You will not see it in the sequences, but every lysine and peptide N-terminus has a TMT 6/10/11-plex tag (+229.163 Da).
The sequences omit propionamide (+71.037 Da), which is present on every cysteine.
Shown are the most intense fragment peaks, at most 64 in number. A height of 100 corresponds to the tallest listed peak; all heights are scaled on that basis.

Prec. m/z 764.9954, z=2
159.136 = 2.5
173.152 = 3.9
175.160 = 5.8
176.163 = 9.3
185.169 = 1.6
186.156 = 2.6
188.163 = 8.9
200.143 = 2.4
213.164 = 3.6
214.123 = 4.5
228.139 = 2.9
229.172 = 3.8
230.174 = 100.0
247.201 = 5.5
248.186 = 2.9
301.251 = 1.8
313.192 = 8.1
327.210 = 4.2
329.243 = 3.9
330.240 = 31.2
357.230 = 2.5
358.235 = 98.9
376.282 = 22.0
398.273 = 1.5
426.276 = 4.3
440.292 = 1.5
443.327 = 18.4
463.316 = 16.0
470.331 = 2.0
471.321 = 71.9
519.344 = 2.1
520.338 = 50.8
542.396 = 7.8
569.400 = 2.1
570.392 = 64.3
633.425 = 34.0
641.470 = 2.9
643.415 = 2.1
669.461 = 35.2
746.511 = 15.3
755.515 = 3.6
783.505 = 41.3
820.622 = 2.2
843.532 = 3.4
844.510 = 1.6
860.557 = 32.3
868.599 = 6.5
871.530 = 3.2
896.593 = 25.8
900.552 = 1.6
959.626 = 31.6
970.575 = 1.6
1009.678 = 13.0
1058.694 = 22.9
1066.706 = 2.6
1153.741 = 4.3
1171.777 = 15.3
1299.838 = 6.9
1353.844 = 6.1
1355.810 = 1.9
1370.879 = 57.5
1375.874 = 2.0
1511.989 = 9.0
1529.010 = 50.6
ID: QIVVNLLGSK - very high, 99%
Mods: only the fixed ones; Molecular formula: C64[13C]8H127N15[15N]2O18; Monoisotopic mass: 1527.9754 Da; Error: +0.5 ppm; Neutral mass: 1527.976 Da
Peaks accounted for:
* 185.169 = internal-IV-CO
* 200.143 = internal-NL-CO
* 213.164 = internal-IV
* 214.123 = internal-VN
* 228.139 = internal-NL
* 230.174 = intact tag
* 313.192 = internal-VVN
* 327.210 = internal-VNL
* 330.240 = a1
* 358.235 = b1
* 376.282 = y1
* 426.276 = internal-IVVN
* 440.292 = internal-VNLL
* 443.327 = a2
* 463.316 = y2
* 471.321 = b2
* 520.338 = y3
* 542.396 = a3
* 570.392 = b3
* 633.425 = y4
* 641.470 = a4
* 669.461 = b4
* 746.511 = y5
* 755.515 = a5
* 783.505 = b5
* 843.532 = y6-NH3
* 860.557 = y6
* 868.599 = a6
* 896.593 = b6
* 959.626 = y7
* 1009.678 = b7
* 1058.694 = y8
* 1066.706 = b8
* 1153.741 = b9
* 1171.777 = y9
* 1529.010 = parent

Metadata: Material from Mus musculus was analysed. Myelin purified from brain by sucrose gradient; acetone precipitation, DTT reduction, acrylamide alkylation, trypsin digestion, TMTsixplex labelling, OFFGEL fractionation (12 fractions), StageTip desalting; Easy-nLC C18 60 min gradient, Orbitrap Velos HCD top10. The sample: material: brain myelin; mixed conditions: wild type and FA2H knockout at 6, 13 and 17 months. For digestion, trypsin was used. The measurements were made on LTQ Orbitrap Velos. Where isotope peaks gave a fragment's charge, it was converted to its singly charged m/z.